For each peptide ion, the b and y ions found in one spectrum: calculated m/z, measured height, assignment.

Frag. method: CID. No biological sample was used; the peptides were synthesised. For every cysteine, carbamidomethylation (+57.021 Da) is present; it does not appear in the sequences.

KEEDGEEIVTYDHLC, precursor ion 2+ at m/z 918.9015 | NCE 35
258.145 1 b_2
292.133 5 y_2
387.187 3 b_3
409.164 1 b_7++
429.191 18 y_3
454.203 1 y_7++
465.706 1 b_8++
502.214 35 b_4
510.745 1 y_8++
515.240 1 b_9++
544.218 15 y_4
559.236 2 b_5
565.764 1 b_10++
575.266 1 y_9++
639.787 1 y_10++
647.296 1 b_11++
668.298 1 y_11++
688.278 12 b_6
707.282 22 y_5
725.811 1 y_12++
773.339 54 b_13++
790.333 8 y_13++
808.329 88 y_6
817.321 17 b_7
829.881 100 b_14++
854.854 3 y_14++
907.398 33 y_7
930.405 31 b_8
1020.482 25 y_8
1029.474 68 b_9
1130.521 19 b_10
1149.525 22 y_9
1278.567 4 y_10
1293.584 18 b_11
1335.589 65 y_11
1408.611 42 b_12
1450.615 10 y_12
1545.670 14 b_13
1579.658 10 y_13
1658.754 1 b_14
1708.701 8 y_14

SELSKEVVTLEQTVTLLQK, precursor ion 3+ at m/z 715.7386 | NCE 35
217.082 3 b_2
251.173 1 y_4++
273.150 1 b_5++
275.171 14 y_2
301.697 1 y_5++
330.166 4 b_3
351.231 1 y_6++
387.206 1 b_7++
388.255 50 y_3
401.755 2 y_7++
417.198 3 b_4
465.785 8 y_8++
487.264 8 b_9++
501.340 72 y_4
530.306 8 y_9++
543.806 21 b_10++
545.293 15 b_5
586.848 8 y_10++
602.387 100 y_5
608.327 39 b_11++
637.372 27 y_11++
672.356 42 b_12++
674.336 8 b_6
686.906 46 y_12++
701.456 86 y_6
722.880 14 b_13++
736.440 3 y_13++
772.414 34 b_14++
773.404 46 b_7
800.961 6 y_14++
802.503 45 y_7
822.938 58 b_15++
865.009 3 y_15++
872.472 58 b_8
879.480 40 b_16++
930.562 39 y_8
965.067 6 y_17++
973.520 23 b_9
1000.052 96 b_18++
1059.604 16 y_9
1086.604 24 b_10
1172.688 3 y_10
1215.647 14 b_11
1273.736 2 y_11
1343.705 1 b_12
1372.805 1 y_12
1444.753 1 b_13
1644.869 1 b_15

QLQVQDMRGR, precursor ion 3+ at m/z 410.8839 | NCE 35
175.119 3 y_1
194.624 1 y_3++
232.140 1 y_2
242.150 3 b_2
260.145 43 y_4++
317.658 20 y_5++
370.208 1 b_3
381.687 100 y_6++
388.242 4 y_3
431.222 65 y_7++
469.277 1 b_4
495.251 18 y_8++
500.256 2 b_8++
519.282 1 y_4
551.793 4 y_9++
597.336 1 b_5
634.309 1 y_5
712.362 4 b_6
762.368 1 y_6
843.403 1 b_7

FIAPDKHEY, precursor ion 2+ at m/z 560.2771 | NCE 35
182.081 3 y_1
261.160 52 b_2
311.124 3 y_2
332.197 26 b_3
346.156 1 y_5++
394.682 17 y_6++
405.219 3 b_7++
429.250 1 b_4
430.201 100 y_7++
448.183 11 y_3
469.740 57 b_8++
486.743 8 y_8++
544.277 4 b_5
576.278 13 y_4
672.372 2 b_6
691.305 4 y_5
788.357 86 y_6
809.430 7 b_7
859.394 87 y_7
938.473 3 b_8
972.479 1 y_8

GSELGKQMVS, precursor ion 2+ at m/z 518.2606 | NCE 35
205.118 2 y_2
274.103 1 b_3
325.171 1 y_6++
336.159 1 y_3
350.685 1 b_7++
381.713 1 y_7++
387.187 4 b_4
416.205 7 b_8++
444.209 2 b_5
446.234 1 y_8++
464.217 1 y_4
465.739 100 b_9++
489.750 1 y_9++
572.304 1 b_6
592.312 1 y_5
649.334 7 y_6
700.362 1 b_7
762.418 2 y_7
831.403 10 b_8
891.460 1 y_8
930.471 3 b_9

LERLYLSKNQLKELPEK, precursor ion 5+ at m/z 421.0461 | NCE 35
147.113 8 y_1
187.108 17 y_3++
200.121 3 b_3++
243.134 32 b_2
243.650 4 y_4++
256.663 4 b_4++
276.155 5 y_2
286.176 3 y_7+++
308.171 2 y_5++
335.203 3 b_8+++
338.195 18 b_5++
366.877 4 y_9+++
372.219 8 y_6++
373.208 62 y_3
373.217 62 b_9+++
394.737 7 b_6++
399.235 13 b_3
409.575 9 y_10+++
415.903 1 b_10+++
428.761 8 y_7++
438.253 2 b_7++
438.586 100 y_11+++
453.598 6 b_11+++
486.292 10 y_4
492.790 16 y_8++
502.300 11 b_8++
512.319 16 b_4
530.635 68 y_13+++
539.310 31 b_13+++
549.811 17 y_9++
559.322 2 b_9++
568.329 13 y_14+++
577.005 37 b_14+++
613.859 8 y_10++
615.335 20 y_5
620.363 1 y_15+++
623.351 9 b_10++
652.370 1 b_16+++
657.375 31 y_11++
663.377 1 y_16+++
675.382 22 b_5
679.893 7 b_11++
713.917 3 y_12++
743.430 6 y_6
743.941 6 b_12++
788.466 5 b_6
795.448 1 y_13++
808.462 4 b_13++
856.514 1 y_7
865.004 1 b_14++
875.499 4 b_7
913.530 1 b_15++
978.052 1 b_16++
984.572 1 y_8
994.562 1 y_16++
1003.594 1 b_8
1098.615 1 y_9